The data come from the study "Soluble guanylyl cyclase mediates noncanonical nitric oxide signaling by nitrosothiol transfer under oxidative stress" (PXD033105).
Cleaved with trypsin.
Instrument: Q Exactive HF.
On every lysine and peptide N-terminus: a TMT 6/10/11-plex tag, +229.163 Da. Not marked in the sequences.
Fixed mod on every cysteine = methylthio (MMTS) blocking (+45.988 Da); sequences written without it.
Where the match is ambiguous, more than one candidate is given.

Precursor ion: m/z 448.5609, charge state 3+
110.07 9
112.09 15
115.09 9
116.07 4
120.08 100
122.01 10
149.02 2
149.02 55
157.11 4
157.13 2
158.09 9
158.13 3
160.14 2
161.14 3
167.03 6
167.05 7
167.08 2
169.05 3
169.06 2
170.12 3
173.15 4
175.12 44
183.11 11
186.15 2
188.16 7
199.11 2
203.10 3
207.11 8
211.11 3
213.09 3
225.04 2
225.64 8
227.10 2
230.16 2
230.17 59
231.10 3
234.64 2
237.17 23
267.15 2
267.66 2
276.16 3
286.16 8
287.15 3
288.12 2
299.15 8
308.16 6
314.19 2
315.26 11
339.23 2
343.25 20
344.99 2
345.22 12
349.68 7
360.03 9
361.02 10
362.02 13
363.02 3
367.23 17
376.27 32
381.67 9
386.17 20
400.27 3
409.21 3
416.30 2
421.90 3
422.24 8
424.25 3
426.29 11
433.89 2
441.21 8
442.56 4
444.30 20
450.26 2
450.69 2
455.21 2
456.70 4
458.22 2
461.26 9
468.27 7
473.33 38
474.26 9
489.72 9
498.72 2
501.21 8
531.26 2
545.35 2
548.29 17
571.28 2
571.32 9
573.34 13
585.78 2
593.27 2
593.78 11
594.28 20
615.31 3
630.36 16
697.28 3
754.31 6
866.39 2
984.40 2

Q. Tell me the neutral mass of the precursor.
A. 1342.661 Da [(m/z − 1.00728) × 3].

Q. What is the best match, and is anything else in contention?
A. LTEGCSFRR
Certainty: firm

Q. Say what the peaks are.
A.
175.12 → y1
386.17 → y6++
450.69 → y7++
501.21 → y8++
343.25 → b1
444.30 → b2
573.34 → b3
630.36 → b4
866.39 → b6
157.11 → y1-H2O
158.09 → y1-NH3
314.19 → y2-NH3
461.26 → y3-NH3
548.29 → y4-NH3
697.28 → y5-NH3
754.31 → y6-NH3
984.40 → y8-NH3
426.29 → b2-H2O
315.26 → a1
416.30 → a2
545.35 → a3
442.56 → prec-H2O+++
288.12 → int. TEG
112.09 → R-NH3 immonium
120.08 → F immonium
230.17 → tag ion

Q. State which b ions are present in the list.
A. b1, b2, b3, b4 and b6.